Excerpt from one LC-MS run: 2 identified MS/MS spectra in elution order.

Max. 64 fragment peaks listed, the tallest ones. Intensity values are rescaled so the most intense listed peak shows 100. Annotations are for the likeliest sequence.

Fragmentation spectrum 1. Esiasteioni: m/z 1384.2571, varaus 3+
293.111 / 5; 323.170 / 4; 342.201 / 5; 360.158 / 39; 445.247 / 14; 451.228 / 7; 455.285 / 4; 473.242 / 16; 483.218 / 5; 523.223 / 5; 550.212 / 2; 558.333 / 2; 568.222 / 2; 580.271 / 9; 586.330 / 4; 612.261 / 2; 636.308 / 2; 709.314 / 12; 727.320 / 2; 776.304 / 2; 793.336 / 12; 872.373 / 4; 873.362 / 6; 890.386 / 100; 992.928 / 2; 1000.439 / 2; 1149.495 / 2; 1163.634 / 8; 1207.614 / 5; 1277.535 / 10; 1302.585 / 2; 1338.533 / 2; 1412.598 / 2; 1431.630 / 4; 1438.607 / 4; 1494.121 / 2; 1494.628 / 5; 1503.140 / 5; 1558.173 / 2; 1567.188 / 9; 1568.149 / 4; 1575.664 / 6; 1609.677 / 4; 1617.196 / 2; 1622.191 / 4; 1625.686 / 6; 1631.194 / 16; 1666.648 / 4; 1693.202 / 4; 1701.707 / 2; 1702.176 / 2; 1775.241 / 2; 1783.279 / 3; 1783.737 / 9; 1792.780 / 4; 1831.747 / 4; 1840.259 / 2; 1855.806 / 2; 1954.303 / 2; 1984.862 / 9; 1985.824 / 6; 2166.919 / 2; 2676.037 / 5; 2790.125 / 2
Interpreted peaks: 568.222 [y4] | 793.336 [y6 +PQ] | 890.386 [y7 +P] | 1412.598 [y11] | 2166.919 [y18] | 1558.173 [y26 2+] | 1701.707 [y29 2+ +ASE] | 360.158 [b3 +LMD] | 473.242 [b4 +I] | 586.330 [b5 +L] | 1302.585 [b11] | 1431.630 [b12 +E] | 1855.806 [b16] | 1984.862 [b17 +E] | 992.928 [b17 2+] | 1438.607 [b25 2+] | 1503.140 [b26 2+ +E] | 1567.188 [b27 2+ +Q] | 1631.194 [b28 2+ +Q] | 293.111 [y2-H2O] | 550.212 [y4-H2O] | 776.304 [y6-NH3] | 872.373 [y7-H2O] | 873.362 [y7-NH3] | 1000.439 [y8-H2O] | 1693.202 [y29-NH3 2+] | 1494.121 [b26-H2O 2+] | 1494.628 [b26-NH3 2+] | 1622.191 [b28-H2O 2+] | 1783.279 [b31-H2O 2+] | 1783.737 [b31-NH3 2+] | 445.247 [a4] | 558.333 [a5] | 323.170 [int QPP] | 342.201 [int DIL] | 451.228 [int QQPP] | 483.218 [int EQQP] | 523.223 [int HEQQ] | 580.271 [int PPQQE] | 612.261 [int PQQEE] | 709.314 [int PPQQEE]
First choice: LMDILYASEEHEGHTEEPEAEEQAHEQQPPQQEEY
Assignment confidence: highly likely
Elemental formula: C176H256N46O69S; Theoretical neutral mass: 4149.7658 Da; Backbone bonds with an ion: 16 of 34

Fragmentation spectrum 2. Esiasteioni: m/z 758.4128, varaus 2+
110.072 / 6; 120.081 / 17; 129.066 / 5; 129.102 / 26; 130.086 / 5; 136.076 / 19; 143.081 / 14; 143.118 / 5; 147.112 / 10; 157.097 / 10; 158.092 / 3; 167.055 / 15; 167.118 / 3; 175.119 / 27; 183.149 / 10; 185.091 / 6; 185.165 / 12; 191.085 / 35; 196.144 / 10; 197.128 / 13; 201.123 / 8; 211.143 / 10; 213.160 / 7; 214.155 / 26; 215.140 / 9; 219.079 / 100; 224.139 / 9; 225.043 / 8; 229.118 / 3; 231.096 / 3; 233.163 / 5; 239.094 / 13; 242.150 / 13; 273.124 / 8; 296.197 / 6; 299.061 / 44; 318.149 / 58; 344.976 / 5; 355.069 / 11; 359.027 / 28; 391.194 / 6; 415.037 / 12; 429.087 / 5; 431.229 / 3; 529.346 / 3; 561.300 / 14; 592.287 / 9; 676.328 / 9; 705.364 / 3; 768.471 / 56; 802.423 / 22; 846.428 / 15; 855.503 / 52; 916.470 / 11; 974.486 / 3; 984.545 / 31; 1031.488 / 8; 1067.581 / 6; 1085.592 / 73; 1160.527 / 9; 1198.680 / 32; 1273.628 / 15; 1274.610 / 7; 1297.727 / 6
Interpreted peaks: 175.119 [y1 +R] | 529.346 [y4 +LQL] | 768.471 [y7 +PAA] | 855.503 [y8 +S] | 984.545 [y9 +E] | 1085.592 [y10 +T] | 1198.680 [y11 +I] | 219.079 [b2 +SM] | 318.149 [b3 +V] | 431.229 [b4 +I] | 158.092 [y1-NH3] | 1067.581 [y10-H2O] | 191.085 [a2] | 143.081 [int AA] | 157.097 [int SP-CO] | 185.091 [int SP] | 185.165 [int VI-CO] | 197.128 [int IT-H2O] | 213.160 [int VI] | 214.155 [int LQ-CO] | 215.140 [int IT] | 231.096 [int TE] | 242.150 [int LQ]
First choice: SMVITESPAALQLR
Assignment confidence: almost certain
Elemental formula: C65H114N18O21S; Theoretical neutral mass: 1514.8127 Da; Backbone bonds with an ion: 8 of 13

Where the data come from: Biological source: Homo sapiens. Experimental condition: clinical group: rheumatoid arthritis; material: CD56+ NK cells; method: LC-MS/MS Q Exactive. Dissociation method: HCD.